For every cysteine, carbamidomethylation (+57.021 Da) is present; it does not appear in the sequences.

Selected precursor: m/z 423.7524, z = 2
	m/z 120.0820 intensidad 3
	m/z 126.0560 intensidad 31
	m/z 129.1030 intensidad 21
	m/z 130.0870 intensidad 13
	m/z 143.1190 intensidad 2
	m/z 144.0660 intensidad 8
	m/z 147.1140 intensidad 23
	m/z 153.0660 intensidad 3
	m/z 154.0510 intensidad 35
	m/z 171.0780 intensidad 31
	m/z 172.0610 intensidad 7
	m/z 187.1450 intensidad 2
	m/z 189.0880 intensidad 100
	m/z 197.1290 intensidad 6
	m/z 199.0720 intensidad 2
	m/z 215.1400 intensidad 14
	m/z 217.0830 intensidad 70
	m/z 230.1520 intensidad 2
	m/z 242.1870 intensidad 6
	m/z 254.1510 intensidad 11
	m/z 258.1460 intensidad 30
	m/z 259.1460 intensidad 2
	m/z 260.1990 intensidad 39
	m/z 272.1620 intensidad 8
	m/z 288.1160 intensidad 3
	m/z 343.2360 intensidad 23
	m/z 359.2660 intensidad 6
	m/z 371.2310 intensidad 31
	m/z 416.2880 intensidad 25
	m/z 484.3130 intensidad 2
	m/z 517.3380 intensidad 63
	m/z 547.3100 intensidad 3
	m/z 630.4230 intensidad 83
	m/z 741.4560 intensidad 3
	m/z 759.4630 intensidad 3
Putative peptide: SEITGVIK (0.99)
Modified residues: none | Mass error: +5.2 ppm | Intensity explained: 79% | Backbone bonds with an ion: 7 of 7 | Stretches of unproven order: none
Peak annotations:
147.1140 → y1+
260.1990 → y2+
359.2660 → y3+
416.2880 → y4+
517.3380 → y5+
630.4230 → y6+
759.4630 → y7+
217.0830 → b2+
129.1030 → y1-H2O+
130.0870 → y1-NH3+
242.1870 → y2-H2O+
741.4560 → y7-H2O+
371.2310 → y7-H2O++
199.0720 → b2-H2O+
189.0880 → a2+
187.1450 → int(IT-CO)
197.1290 → int(IT-H2O)
215.1400 → int(IT)
254.1510 → int(ITG-H2O)
258.1460 → int(TGV)
272.1620 → int(ITG)

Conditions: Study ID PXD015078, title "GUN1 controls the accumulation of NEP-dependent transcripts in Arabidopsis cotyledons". Organism of origin: Arabidopsis thaliana. Recorded for this sample: strain: Col-0; genotype: wild type; material: seedlings (cotyledons); treatment: lincomycin; time: 6 days after sowing; extract: soluble protein fraction. The peptides come from proteins digested with trypsin. Recorded on Q Exactive.